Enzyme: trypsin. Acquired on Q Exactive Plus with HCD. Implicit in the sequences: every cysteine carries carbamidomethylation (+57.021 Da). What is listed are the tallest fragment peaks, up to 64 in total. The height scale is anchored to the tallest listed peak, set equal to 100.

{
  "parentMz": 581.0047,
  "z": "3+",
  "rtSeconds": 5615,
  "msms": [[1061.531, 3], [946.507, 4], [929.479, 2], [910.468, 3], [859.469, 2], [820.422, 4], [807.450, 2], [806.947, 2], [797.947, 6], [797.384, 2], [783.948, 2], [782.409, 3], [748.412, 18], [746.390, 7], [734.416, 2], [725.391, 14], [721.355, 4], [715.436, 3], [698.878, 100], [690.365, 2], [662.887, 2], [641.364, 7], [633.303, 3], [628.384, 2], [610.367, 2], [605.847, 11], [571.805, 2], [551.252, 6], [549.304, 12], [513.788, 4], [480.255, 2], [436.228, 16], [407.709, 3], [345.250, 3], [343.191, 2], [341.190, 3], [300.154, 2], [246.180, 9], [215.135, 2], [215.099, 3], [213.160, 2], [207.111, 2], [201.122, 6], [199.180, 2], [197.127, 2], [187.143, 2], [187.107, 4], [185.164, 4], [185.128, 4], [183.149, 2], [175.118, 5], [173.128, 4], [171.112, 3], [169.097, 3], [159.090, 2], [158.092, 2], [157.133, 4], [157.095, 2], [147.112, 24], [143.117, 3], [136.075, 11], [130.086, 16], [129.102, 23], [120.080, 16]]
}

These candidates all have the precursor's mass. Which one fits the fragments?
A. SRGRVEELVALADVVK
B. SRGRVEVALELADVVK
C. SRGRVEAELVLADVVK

Candidate A. Matched fragment ions of the b and y series: 14 for A, 11 for B and 11 for C.

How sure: high
Peak assignments:
129.102 y1-H2O
130.086 y1-NH3
143.117 int(VA-CO)
147.112 y1
157.133 int(AL-CO)
171.112 int(VA)
173.128 y3^2
185.128 int(AL)
185.164 int(LV-CO)
213.160 int(LV)
246.180 y2
300.154 int(LAD)
343.191 b6^2
345.250 y3
407.709 b7^2
513.788 b9^2
549.304 b10^2
605.847 b11^2
641.364 b12^2
690.365 b13-NH3^2
698.878 b13^2
715.436 y7
748.412 b14^2
797.384 b7-NH3
797.947 b15^2
910.468 b8-NH3